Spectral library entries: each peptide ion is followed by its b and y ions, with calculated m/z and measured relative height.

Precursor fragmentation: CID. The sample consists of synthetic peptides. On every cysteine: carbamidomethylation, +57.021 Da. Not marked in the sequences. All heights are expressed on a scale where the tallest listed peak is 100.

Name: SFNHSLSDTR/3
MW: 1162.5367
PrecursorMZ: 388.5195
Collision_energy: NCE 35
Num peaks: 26
175.119 1 y1
196.100 1 y3++
235.108 12 b2
239.616 8 y4++
243.608 1 b4++
276.167 37 y2
287.124 2 b5++
296.158 1 y5++
339.674 1 y6++
343.666 13 b6++
349.151 1 b3
391.194 1 y3
408.204 2 y7++
444.696 10 b8++
465.225 100 y8++
478.226 35 y4
486.210 2 b4
495.220 3 b9++
538.760 5 y9++
573.242 1 b5
591.310 2 y5
678.342 2 y6
686.326 4 b6
773.358 1 b7
815.401 1 y7
888.385 1 b8

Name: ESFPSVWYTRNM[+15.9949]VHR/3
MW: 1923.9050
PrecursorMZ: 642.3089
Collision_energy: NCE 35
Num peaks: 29
175.119 1 y1
206.127 1 y3++
217.082 1 b2
312.178 6 y2
336.666 3 y5++
364.150 4 b3
411.246 6 y3
414.716 5 y6++
461.203 2 b4
465.240 13 y7++
546.772 100 y8++
548.235 23 b5
558.282 3 y4
627.301 6 b10++
639.812 43 y9++
647.304 1 b6
672.325 6 y5
689.346 41 y10++
732.862 69 y11++
828.426 2 y6
833.383 3 b7
854.922 28 y13++
875.904 4 b14++
898.438 5 y14++
929.473 3 y7
996.446 1 b8
1092.537 1 y8
1097.494 1 b9
1367.638 1 b11

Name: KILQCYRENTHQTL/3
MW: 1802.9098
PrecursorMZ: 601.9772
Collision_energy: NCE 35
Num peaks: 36
178.139 1 b3++
233.150 8 y2
242.168 3 b4++
242.186 3 b2
249.637 1 y4++
300.161 1 y5++
355.270 1 b3
357.182 1 y6++
361.208 3 y3
481.766 9 b7++
483.329 1 b4
498.267 3 y4
499.754 1 y8++
581.286 11 y9++
603.308 1 b9++
643.360 2 b5
653.832 4 b10++
661.301 5 y10++
713.358 19 y6
722.362 100 b11++
725.331 10 y11++
781.873 75 y12++
786.391 72 b12++
806.423 1 b6
836.915 4 b13++
838.415 80 y13++
842.400 1 y7
962.524 1 b7
998.501 1 y8
1091.567 1 b8
1161.565 1 y9
1205.609 1 b9
1306.657 1 b10
1321.595 1 y10
1443.716 1 b11
1449.654 1 y11